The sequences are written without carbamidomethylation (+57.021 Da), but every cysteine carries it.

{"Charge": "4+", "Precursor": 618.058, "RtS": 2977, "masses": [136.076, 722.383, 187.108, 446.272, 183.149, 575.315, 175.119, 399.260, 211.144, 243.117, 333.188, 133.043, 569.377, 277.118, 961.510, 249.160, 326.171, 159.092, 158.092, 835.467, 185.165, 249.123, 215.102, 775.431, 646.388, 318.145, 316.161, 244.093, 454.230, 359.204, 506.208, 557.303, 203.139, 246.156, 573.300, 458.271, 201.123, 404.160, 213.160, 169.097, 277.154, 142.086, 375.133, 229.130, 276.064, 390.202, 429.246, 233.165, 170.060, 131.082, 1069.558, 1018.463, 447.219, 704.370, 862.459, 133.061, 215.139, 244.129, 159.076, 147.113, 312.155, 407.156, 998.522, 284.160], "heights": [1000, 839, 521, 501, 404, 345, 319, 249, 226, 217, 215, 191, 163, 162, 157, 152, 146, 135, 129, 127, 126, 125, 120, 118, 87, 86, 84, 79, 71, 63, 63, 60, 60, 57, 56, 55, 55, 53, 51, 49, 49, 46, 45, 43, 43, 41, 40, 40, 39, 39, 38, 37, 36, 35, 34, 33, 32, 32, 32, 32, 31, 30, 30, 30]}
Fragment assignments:
y1 +R: 175.119
y2 +A: 246.156
y3 +S: 333.188
y4 +L: 446.272
y5 +E: 575.315
y6 +F: 722.383
y7 +I: 835.467
y8 +Y: 998.522
b2 +DV: 215.102
b3 +C: 375.133
b9: 1018.463
y1-NH3: 158.092
y2-NH3: 229.130
y3-NH3: 316.161
y4-NH3: 429.246
y5-H2O: 557.303
y6-H2O: 704.370
a2: 187.108
internal SA-CO: 131.082
internal SA: 159.076
internal PI-CO: 183.149
internal LS: 201.123
internal PI: 211.144
internal DQ: 244.093
internal DK: 244.129
internal FE-CO: 249.123
internal YI-CO: 249.160
internal CD: 276.064
internal FE: 277.118
internal YI: 277.154
internal PID: 326.171
internal IFE: 390.202
internal CDK: 404.160
internal DQY: 407.156
internal PIDQ: 454.230
immonium C(cam): 133.043
immonium Y: 136.076
Peptide call: DVCDKGNTKPIDQYIFELSAR
Assignment confidence: 0.99
Molecular formula: C107H169N29O36S | Bond coverage: 11 of 20 | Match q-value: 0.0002 | Protein: Vitamin D-binding protein (GC, F6T0P6) | Species: Equus caballus | Observed mass: 2468.203 Da

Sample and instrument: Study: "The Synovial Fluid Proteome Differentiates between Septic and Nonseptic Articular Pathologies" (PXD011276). The material is from Equus caballus. The sample: material: synovial fluid; health: healthy; collection: post mortem, abattoir; extract: ProteoMiner low-abundance protein enrichment, on-bead tryptic digest. The protease used was trypsin. MS used: Q Exactive.